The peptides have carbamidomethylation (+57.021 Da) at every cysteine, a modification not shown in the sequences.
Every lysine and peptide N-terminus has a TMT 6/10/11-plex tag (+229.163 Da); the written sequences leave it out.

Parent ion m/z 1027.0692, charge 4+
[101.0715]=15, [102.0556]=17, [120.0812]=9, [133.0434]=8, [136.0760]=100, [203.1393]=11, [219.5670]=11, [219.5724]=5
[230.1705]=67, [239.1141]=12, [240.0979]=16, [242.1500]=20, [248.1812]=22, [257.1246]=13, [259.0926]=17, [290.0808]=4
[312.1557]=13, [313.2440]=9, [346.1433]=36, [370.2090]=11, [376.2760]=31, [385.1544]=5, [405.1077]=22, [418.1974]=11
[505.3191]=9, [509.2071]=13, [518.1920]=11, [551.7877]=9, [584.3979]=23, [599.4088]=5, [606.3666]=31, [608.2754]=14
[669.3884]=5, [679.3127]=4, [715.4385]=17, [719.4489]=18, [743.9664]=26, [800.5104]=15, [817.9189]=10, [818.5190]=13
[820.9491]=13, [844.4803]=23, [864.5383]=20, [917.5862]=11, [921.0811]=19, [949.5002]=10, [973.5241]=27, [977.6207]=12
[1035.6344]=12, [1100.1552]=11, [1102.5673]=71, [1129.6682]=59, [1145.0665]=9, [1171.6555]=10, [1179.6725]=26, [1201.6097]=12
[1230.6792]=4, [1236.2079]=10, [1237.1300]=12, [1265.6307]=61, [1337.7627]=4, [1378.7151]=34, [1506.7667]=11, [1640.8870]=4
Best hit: ILQMEEEYIQQLCEDIIQLKPDVVITEK [firm, 99%]
Modified residues: only the fixed ones | Calculated mass: 4104.2347 Da | Precursor error: +3.2 ppm | Backbone bonds with an ion: 22 of 27 | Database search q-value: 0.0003 | From protein: T-complex protein 1 subunit gamma (CCT3, P49368) | Position in protein: 267-294 | Organism: Homo sapiens | Observed mass: 4104.248 Da | Order not fixed by the main ion series: I1-Q3, C13-D15, P21-D22
Annotated peaks:
| m/z | ion |
|---|---|
| 101.0715 | imm. Q |
| 102.0556 | imm. E |
| 133.0434 | imm. C(cam) |
| 136.0760 | imm. Y |
| 230.1705 | whole tag |
| 242.1500 | internal-LQ |
| 257.1246 | internal-QQ |
| 259.0926 | internal-EE |
| 290.0808 | internal-CE |
| 312.1557 | internal-PDV |
| 370.2090 | internal-IQQ |
| 376.2760 | y1 |
| 405.1077 | internal-CED |
| 505.3191 | y2 |
| 518.1920 | internal-QMEE |
| 584.3979 | b3 |
| 599.4088 | internal-QLK |
| 606.3666 | y3 |
| 715.4385 | b4 |
| 719.4489 | y4 |
| 743.9664 | y9++ |
| 800.5104 | y10++ |
| 818.5190 | y5 |
| 844.4803 | b5 |
| 864.5383 | y11++ |
| 917.5862 | y6 |
| 921.0811 | y12++ |
| 973.5241 | b6 |
| 977.6207 | y13++ |
| 1102.5673 | b7 |
| 1129.6682 | y8 |
| 1179.6725 | y16++ |
| 1236.2079 | y17++ |
| 1265.6307 | b8 |
| 1378.7151 | b9 |
| 1506.7667 | b10 |

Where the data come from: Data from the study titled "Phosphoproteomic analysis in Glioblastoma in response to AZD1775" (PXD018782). Material from Homo sapiens was analysed. The digesting enzyme was trypsin. Spectra were acquired by HCD fragmentation.